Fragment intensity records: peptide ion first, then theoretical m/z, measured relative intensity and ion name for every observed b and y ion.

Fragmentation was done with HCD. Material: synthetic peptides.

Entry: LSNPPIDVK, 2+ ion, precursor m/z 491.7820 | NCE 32
147.11 6 y1
201.12 14 b2
246.18 25 y2
286.18 4 y5++
315.17 2 b3
334.70 20 y6++
361.21 6 y3
391.72 2 y7++
412.22 4 b4
474.29 3 y4
571.34 37 y5
668.40 100 y6
782.44 17 y7
869.47 18 y8

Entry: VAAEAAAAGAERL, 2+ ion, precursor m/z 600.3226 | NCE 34
132.10 1 y1
171.11 100 b2
242.15 55 b3
288.20 14 y2
308.67 1 y6++
371.19 18 b4
379.71 1 y8++
417.25 6 y3
442.23 10 b5
479.75 1 y10++
488.28 9 y4
513.27 8 b6
545.30 64 y5
584.30 4 b7
616.34 62 y6
655.34 1 b8
687.38 71 y7
712.36 1 b9
758.42 68 y8
829.45 61 y9
958.50 25 y10
1029.53 31 y11
1100.57 11 y12

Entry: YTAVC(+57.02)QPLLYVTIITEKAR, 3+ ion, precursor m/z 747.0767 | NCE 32
175.12 45 y1
265.12 27 b2
336.16 26 b3
604.34 31 y5
717.43 44 y6
758.96 53 y13++
931.56 100 y8
952.54 19 y16++
1030.63 31 y9
1193.69 82 y10
1516.91 63 y13

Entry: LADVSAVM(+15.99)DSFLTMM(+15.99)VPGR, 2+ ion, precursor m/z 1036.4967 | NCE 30
175.12 11 y1
300.16 48 b3
329.19 100 y3
428.26 28 y4
486.26 7 b5
557.29 20 b6
575.30 8 y5
656.36 10 b7
706.34 12 y6
807.39 32 y7
918.42 8 b9
920.47 20 y8
1067.54 10 y9
1154.57 20 y10
1269.60 25 y11
1416.63 33 y12
1515.70 9 y13

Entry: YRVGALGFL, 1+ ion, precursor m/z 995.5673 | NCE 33
279.17 28 y2
320.17 100 b2
547.30 27 b5
660.38 21 b6
676.40 32 y7
864.47 50 b8

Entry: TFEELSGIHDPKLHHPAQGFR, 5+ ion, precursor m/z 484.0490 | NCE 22
175.12 1 y1
249.12 13 b2
338.18 10 y6++
378.17 3 b3
406.71 1 y7++
429.91 100 y11+++
475.24 8 y8++
507.21 3 b4
507.27 2 y4
513.94 3 y13+++
531.78 4 y9++
565.26 14 b10++
570.64 5 y15+++
595.83 2 y10++
599.65 8 y16+++
620.29 2 b5
637.34 4 y17+++
644.36 2 y11++
675.36 4 y6
680.36 2 y18+++